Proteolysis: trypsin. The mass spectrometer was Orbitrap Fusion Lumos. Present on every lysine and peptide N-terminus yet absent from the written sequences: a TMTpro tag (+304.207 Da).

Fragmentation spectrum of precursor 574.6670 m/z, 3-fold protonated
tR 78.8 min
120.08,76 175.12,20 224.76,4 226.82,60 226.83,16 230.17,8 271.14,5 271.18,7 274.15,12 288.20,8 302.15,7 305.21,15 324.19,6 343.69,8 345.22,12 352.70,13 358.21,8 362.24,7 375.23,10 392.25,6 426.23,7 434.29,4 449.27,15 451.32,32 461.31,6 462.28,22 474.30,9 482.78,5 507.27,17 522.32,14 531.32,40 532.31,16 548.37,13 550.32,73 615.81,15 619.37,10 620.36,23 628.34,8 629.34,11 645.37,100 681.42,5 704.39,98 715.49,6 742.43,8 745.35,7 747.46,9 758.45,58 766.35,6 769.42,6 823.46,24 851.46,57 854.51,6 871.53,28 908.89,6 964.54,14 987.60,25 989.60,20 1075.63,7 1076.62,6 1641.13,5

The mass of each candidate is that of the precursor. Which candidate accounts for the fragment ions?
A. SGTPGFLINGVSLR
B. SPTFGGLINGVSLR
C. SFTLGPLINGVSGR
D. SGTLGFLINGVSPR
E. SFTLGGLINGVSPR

A
Totals of matched b and y ions: 15 for A, 11 for B, 2 for C, 6 for D and 4 for E.

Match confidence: almost certain
Peak annotations: {"y1": 175.12, "y2": 288.20, "y3": 375.23, "y4": 474.30, "y5": 531.32, "y6": 645.37, "y7": 758.45, "y8": 871.53, "y10": 1075.63, "b1": 392.25, "b2": 449.27, "b3": 550.32, "b5": 704.39, "b6": 851.46, "b7": 964.54, "y2-NH3": 271.18, "y3-NH3": 358.21, "y6-NH3": 628.34, "y8-NH3": 854.51, "b3-H2O": 532.31, "a3": 522.32, "a6": 823.46, "int(NGV)": 271.14, "int(PGF)": 302.15, "F immonium": 120.08, "intact tag": 305.21}